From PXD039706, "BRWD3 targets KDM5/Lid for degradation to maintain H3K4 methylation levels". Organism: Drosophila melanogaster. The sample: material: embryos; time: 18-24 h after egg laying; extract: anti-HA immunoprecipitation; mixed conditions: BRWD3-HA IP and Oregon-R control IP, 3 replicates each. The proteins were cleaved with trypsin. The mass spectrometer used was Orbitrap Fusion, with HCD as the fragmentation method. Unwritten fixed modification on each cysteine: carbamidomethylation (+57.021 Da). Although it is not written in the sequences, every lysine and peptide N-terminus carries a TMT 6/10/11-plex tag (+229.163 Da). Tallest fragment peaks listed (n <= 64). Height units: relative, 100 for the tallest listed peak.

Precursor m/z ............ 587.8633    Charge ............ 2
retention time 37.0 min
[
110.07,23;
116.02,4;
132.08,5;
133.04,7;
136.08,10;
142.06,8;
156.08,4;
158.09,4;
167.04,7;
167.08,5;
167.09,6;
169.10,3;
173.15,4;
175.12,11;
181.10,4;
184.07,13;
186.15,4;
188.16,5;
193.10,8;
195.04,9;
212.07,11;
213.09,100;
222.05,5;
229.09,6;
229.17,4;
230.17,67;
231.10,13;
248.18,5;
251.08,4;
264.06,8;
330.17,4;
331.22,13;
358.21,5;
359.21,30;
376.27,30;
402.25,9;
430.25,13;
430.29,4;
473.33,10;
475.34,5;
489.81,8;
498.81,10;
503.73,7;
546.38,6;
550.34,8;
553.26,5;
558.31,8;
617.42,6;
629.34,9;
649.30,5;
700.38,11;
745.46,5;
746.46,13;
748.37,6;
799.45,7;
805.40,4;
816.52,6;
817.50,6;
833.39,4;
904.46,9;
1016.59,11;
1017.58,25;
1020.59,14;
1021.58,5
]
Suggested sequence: EAQAAVK
Estimated probability: 99%
Modifications: only the fixed ones
Precursor mass error: -0.2 ppm
Intensity explained: 32%
Bond coverage: 6 of 6
Source protein: LD23875p (Dmel\CG10565, Q9VP77)
Protein's organism: Drosophila melanogaster
Observed mass: 1173.712 Da
Residues whose order the peaks leave open: none
Fragment ions:
[
110.07,23 (n/a);
116.02,4 (n/a);
132.08,5 (n/a);
133.04,7 (n/a);
136.08,10 (n/a);
142.06,8 (n/a);
156.08,4 (n/a);
158.09,4 (n/a);
167.04,7 (n/a);
167.08,5 (n/a);
167.09,6 (n/a);
169.10,3 (n/a);
173.15,4 (n/a);
175.12,11 (n/a);
181.10,4 (n/a);
184.07,13 (n/a);
186.15,4 (n/a);
188.16,5 (n/a);
193.10,8 (n/a);
195.04,9 (n/a);
212.07,11 (n/a);
213.09,100 (n/a);
222.05,5 (n/a);
229.09,6 (n/a);
229.17,4 (n/a);
230.17,67 (intact tag);
231.10,13 (n/a);
248.18,5 (n/a);
251.08,4 (n/a);
264.06,8 (n/a);
330.17,4 (n/a);
331.22,13 (a1);
358.21,5 (n/a);
359.21,30 (b1);
376.27,30 (y1);
402.25,9 (a2);
430.25,13 (b2);
430.29,4 (n/a);
473.33,10 (n/a);
475.34,5 (y2);
489.81,8 (n/a);
498.81,10 (n/a);
503.73,7 (n/a);
546.38,6 (y3);
550.34,8 (n/a);
553.26,5 (n/a);
558.31,8 (b3);
617.42,6 (y4);
629.34,9 (b4);
649.30,5 (n/a);
700.38,11 (b5);
745.46,5 (n/a);
746.46,13 (n/a);
748.37,6 (n/a);
799.45,7 (b6);
805.40,4 (n/a);
816.52,6 (y6);
817.50,6 (n/a);
833.39,4 (n/a);
904.46,9 (n/a);
1016.59,11 (n/a);
1017.58,25 (n/a);
1020.59,14 (n/a);
1021.58,5 (n/a)
]